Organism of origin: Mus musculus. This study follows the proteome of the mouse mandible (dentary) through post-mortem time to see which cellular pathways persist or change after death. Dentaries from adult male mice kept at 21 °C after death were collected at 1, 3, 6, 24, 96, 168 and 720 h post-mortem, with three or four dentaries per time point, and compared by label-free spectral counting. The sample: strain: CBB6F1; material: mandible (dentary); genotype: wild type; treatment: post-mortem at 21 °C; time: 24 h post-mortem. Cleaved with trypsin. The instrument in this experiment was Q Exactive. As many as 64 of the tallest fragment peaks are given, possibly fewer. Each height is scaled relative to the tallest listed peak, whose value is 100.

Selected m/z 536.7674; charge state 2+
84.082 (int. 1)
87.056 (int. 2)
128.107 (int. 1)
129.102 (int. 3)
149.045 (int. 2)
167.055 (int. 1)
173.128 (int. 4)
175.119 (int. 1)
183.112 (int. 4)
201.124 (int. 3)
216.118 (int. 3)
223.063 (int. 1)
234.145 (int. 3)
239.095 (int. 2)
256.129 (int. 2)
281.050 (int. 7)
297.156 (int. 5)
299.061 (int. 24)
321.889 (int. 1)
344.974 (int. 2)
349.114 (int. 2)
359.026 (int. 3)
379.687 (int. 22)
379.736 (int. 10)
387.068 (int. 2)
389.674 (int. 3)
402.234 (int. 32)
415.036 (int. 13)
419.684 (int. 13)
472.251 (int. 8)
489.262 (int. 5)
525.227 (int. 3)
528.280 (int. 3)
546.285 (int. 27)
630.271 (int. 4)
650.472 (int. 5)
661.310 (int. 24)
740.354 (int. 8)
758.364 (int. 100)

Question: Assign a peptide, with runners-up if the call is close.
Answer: VTNPDGSPASK
How sure: very high
Next best: -

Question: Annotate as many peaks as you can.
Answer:
234.145: y_2
402.234: y_4
489.262: y_5
546.285: y_6
661.310: y_7
758.364: y_8
379.687: y_8^2
201.124: b_2
129.102: y_1-18
528.280: y_6-18
740.354: y_8-18
183.112: b_2-18
297.156: b_3-18
173.128: a_2
256.129: int. SPA
525.227: int. PDGSPA
84.082: imm(K-17)
87.056: imm(N)